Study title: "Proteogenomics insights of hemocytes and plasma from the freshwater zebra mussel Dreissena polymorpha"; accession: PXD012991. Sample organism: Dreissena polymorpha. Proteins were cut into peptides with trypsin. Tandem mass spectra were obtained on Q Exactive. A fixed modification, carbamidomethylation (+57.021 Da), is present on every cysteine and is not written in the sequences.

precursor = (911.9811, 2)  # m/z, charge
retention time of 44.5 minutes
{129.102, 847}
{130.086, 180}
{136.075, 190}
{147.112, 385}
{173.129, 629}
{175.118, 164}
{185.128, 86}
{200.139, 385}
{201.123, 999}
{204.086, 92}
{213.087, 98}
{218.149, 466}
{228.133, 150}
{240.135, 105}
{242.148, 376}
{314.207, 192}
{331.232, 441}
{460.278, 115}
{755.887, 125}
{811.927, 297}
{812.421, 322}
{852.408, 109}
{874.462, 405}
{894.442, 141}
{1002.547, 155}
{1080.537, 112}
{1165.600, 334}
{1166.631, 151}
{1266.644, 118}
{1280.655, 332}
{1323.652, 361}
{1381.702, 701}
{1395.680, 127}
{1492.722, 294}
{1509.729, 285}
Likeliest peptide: SLIQTDYKNQTAELAK [very high, 99%]
Theoretical neutral mass: 1821.9472 Da; Precursor error: +0.2 ppm; Explained intensity: 82%; Backbone bonds with an ion: 11 of 15; Neutral mass: 1821.948 Da
Peak assignments: 201.123 = b2; 129.102 = y1-H2O; 1381.702 = y12; 173.129 = a2; 218.149 = y2; 331.232 = y3; 874.462 = y8; 147.112 = y1; 200.139 = y2-H2O; 242.148 = int. IQ; 1165.600 = y10; 1280.655 = y11; 812.421 = y14 2+ isotope; 811.927 = y14 2+; 1492.722 = b13; 1509.729 = y13; 314.207 = b3; 136.075 = Imm-Y; 130.086 = y1-NH3; 1002.547 = y9; 460.278 = y4; 185.128 = int. LA